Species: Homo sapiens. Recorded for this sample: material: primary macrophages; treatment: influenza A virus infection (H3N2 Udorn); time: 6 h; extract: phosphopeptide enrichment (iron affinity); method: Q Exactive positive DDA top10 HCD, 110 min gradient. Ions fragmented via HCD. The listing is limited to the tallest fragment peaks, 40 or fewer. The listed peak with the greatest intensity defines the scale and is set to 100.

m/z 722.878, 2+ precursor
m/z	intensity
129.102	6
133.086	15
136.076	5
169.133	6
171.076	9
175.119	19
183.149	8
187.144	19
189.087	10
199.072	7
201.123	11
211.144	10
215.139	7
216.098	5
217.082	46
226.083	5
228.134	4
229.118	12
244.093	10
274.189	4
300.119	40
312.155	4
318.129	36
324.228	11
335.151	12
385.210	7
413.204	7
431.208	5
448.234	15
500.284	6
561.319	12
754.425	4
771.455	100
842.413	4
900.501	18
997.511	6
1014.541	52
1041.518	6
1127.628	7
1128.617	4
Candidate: TDTINEPILLC[+57.0215]R 0.99
PTMs: carbamidomethylation on C11 | Molecular formula: C61H105N17O21S | Matched intensity: 83% | Protein's organism: Homo sapiens | Stretches of unproven order: T1-D2, P7-I8
Ion assignments: 175.119: y1, 183.149: int(PI-CO), 187.144: int(TI-CO), 189.087: a2, 199.072: b2-H2O, 211.144: int(PI), 215.139: int(TI), 216.098: int(NE-CO), 217.082: b2, 226.083: int(NE-H2O), 228.134: int(IN), 244.093: int(NE), 300.119: b3-H2O, 318.129: b3, 324.228: int(PIL), 335.151: y2, 413.204: b4-H2O, 431.208: b4, 448.234: y3, 561.319: y4, 754.425: y6-NH3, 771.455: y6, 900.501: y7, 997.511: b9, 1014.541: y8, 1127.628: y9